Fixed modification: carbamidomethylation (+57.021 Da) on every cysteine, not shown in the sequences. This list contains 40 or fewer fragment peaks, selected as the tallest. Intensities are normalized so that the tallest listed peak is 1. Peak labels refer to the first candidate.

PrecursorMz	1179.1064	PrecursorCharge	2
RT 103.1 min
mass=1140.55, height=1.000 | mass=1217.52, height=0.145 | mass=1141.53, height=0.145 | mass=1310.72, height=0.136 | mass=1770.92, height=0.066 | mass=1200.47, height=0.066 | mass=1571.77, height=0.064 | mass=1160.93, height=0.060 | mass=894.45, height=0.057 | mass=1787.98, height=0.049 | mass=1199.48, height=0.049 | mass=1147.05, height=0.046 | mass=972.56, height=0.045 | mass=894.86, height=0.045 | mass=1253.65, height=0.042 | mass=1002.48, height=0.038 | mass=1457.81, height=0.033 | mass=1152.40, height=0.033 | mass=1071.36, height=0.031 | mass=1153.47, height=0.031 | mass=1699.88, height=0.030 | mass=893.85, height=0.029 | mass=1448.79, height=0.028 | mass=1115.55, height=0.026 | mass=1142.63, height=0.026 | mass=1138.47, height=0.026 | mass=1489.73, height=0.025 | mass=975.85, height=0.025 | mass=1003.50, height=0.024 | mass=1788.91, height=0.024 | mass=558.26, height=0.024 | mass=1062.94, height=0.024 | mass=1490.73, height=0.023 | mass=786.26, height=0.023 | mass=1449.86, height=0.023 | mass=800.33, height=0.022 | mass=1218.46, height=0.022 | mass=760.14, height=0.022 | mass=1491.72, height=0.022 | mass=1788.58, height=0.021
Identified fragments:
558.26	y6
786.26	b7
800.33	y8
972.56	y10
1140.55	y12
1141.53	y12 M+1
1199.48	b11-H2O
1200.47	b11-NH3
1217.52	b11
1218.46	b11 M+1
1253.65	y13
1310.72	y14
1457.81	y15
1571.77	y16
1699.88	y17
1770.92	y18
Rank 1: WSAIEAQNM[Oxidation]GIPATAIEAAVAAR
ID confidence: probable, 90%
Close rivals: none in contention
Mods: oxidation on M9
Molecular formula: C102H165N29O33S
Monoisotopic mass: 2356.1845 Da
Matched intensity: 72%
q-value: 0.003
Residues whose order the peaks leave open: W1-E5, P12-A13, T14-A15, I16-E17, A18-R23

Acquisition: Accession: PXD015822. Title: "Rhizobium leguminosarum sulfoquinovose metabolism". Sample species: Rhizobium cf. leguminosarum. Sample details: material: whole cell lysate; treatment: sulfoquinovose. Digestion enzyme: trypsin. Fragmentation: CID; instrument: LTQ Orbitrap Elite. Fragments were measured at unit resolution, so match them within 0.5 m/z.